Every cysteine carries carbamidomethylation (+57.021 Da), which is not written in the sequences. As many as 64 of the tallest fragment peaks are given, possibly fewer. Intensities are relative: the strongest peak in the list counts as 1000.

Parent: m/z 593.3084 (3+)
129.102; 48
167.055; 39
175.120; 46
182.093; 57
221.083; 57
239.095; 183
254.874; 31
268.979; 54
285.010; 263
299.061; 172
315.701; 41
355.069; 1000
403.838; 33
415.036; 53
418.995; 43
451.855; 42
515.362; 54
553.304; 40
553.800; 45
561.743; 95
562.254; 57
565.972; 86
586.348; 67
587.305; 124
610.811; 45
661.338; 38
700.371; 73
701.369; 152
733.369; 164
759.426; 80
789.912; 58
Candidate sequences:
1. QAIGSTDAM(+15.99)KEDLKVR - 0.99
Molecular formula: C73H128N22O27S; Calculated mass: 1776.9040 Da; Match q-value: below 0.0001; Taxon: Bacillus atrophaeus; Order taken from the database: Q1-A2, G4-S5, A8-K10, L13-V15
Labelled peaks:
129.102; 48 ?
167.055; 39 ?
175.120; 46 y1
182.093; 57 b2-H2O
221.083; 57 ?
239.095; 183 ?
254.874; 31 ?
268.979; 54 ?
285.010; 263 ?
299.061; 172 ?
315.701; 41 y5++
355.069; 1000 ?
403.838; 33 ?
415.036; 53 ?
418.995; 43 ?
451.855; 42 ?
515.362; 54 y4
553.304; 40 y9++
553.800; 45 y9++ M+1
561.743; 95 ?
562.254; 57 ?
565.972; 86 ?
586.348; 67 ?
587.305; 124 precursor-H2O+++
610.811; 45 y10++
661.338; 38 y11++
700.371; 73 ?
701.369; 152 y13-CH4SO++
733.369; 164 y13++
759.426; 80 y6
789.912; 58 y14++

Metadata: Species of origin: Bacillus atrophaeus ATCC 9372. Sample details: strain: ATCC 9372; material: spores; extract: SDS-PAGE single band, trypsin digest. Proteins were subjected to digestion with trypsin. Instrument used: Q Exactive HF.